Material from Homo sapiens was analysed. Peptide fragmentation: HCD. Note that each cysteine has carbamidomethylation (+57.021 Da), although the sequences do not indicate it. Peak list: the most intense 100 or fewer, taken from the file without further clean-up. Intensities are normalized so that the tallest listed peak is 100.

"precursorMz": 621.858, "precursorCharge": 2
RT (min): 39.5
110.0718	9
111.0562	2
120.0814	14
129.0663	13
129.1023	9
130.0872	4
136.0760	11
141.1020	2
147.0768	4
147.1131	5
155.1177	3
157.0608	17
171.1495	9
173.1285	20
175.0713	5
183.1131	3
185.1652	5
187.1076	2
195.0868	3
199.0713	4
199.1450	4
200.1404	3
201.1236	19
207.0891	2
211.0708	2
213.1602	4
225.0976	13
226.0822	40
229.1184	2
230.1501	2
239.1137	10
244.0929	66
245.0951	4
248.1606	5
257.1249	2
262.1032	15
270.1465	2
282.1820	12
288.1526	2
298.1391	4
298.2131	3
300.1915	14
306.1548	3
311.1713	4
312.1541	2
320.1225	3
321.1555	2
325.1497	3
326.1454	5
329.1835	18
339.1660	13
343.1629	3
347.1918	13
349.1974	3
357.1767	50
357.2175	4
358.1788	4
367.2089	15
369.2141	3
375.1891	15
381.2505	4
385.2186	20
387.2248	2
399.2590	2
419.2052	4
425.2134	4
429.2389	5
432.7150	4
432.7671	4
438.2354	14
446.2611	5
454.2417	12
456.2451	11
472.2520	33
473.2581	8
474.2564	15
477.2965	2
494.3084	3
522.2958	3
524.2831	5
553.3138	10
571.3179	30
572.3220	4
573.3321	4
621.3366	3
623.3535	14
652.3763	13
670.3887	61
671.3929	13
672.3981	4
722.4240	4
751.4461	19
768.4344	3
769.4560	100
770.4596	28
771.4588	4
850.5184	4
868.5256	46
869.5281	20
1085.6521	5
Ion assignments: imm. H 110.07, y_1-H2O 129.10, y_1-NH3 130.09, a_2 147.08, y_1 147.11, b_2-H2O 157.06, int. VV-CO 171.15, int. SL-CO 173.13, b_2 175.07, int. SL-H2O 183.11, int. LV-CO 185.17, int. VS 187.11, int. VV 199.15, int. SL 201.12, int. SH-H2O 207.09, int. LV 213.16, int. SH 225.10, y_2-H2O 230.15, int. HT 239.11, b_3-H2O 244.09, b_3-H2O isotope 245.10, y_2 248.16, b_3 262.10, int. SLV-H2O 282.18, int. VVV 298.21, int. SLV 300.19, int. SHT 326.15, a_4 347.19, b_4-H2O 357.18, b_4-H2O isotope 358.18, y_3-H2O 367.21, b_4 375.19, y_3 385.22, int. SSLV 387.22, int. SLVV 399.26, int. VSHT 425.21, a_5 446.26, y_4-H2O 454.24, b_5-H2O 456.25, y_4 472.25, y_4 isotope 473.26, b_5 474.26, y_5-H2O 553.31, y_5 571.32, y_5 isotope 572.32, y_6-H2O 652.38, y_6 670.39, y_6 isotope 671.39, y_6 2nd isotope 672.40, y_7-H2O 751.45, y_7 769.46, y_7 isotope 770.46, y_7 2nd isotope 771.46, y_8-H2O 850.52, y_8 868.53, y_8 isotope 869.53
Leading candidate: SSSLVVVVSHTK
P(correct): 99%
PTMs: none; Cleavages seen: 10 of 11; Protein match: WD repeat domain phosphoinositide-interacting protein 1 (WIPI1, Q5MNZ9); Organism: Homo sapiens; Neutral mass: 1241.701 Da; Residues whose order the peaks leave open: none